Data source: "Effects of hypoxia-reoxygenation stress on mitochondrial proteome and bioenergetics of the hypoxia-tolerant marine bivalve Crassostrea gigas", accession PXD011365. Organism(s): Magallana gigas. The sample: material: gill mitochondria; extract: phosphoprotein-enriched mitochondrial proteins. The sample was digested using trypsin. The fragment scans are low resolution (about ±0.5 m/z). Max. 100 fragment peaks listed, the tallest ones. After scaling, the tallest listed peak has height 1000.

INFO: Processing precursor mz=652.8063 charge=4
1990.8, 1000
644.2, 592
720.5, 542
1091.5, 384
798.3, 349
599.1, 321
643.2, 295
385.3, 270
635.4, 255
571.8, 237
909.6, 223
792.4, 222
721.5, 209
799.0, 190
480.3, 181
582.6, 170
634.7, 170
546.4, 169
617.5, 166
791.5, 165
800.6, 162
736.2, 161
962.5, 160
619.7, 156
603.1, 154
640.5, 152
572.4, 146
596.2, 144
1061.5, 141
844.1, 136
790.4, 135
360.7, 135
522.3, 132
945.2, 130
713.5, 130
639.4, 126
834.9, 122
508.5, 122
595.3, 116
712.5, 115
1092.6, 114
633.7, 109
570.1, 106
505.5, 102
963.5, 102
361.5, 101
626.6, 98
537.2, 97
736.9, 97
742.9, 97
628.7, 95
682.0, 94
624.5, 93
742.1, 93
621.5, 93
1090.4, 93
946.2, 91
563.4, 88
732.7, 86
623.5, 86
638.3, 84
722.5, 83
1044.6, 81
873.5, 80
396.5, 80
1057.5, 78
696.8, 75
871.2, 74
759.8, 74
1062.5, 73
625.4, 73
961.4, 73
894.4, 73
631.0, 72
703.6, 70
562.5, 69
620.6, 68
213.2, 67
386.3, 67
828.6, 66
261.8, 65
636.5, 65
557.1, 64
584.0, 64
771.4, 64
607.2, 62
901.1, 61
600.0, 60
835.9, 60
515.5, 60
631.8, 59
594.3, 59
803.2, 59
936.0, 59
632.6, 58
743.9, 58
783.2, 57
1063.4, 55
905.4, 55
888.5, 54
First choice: SEDAYKEAYKNANDSMAPTHPIR, 0.99
PTMs: none
Chemical formula: C111H170N32O39S
Calculated mass: 2607.2024 Da
Residues the ladder does not order: S1-E2, A4-Y5, N11-A12, P21-R23
Identified fragments: {"261.8": "y4 2+", "360.7": "y6 2+", "385.3": "y3", "386.3": "y3 iso1", "396.5": "y7 2+", "505.5": "y9 2+ or y4-NH3", "522.3": "y4", "572.4": "y15 3+", "596.2": "y16 3+", "619.7": "y11 2+", "623.5": "y5", "639.4": "y17 3+", "682.0": "y18 3+", "712.5": "y13 2+", "720.5": "y6", "721.5": "y6 iso1", "736.2": "y19 3+ or b20-H2O 3+", "742.9": "b13 2+", "759.8": "y20 3+", "791.5": "y7", "798.3": "y21 3+", "800.6": "b14 2+", "834.9": "b15-H2O 2+", "844.1": "b15 2+", "894.4": "b8", "905.4": "y8-NH3", "909.6": "b16 2+", "936.0": "b17-H2O 2+", "945.2": "b17 2+", "1057.5": "b9"}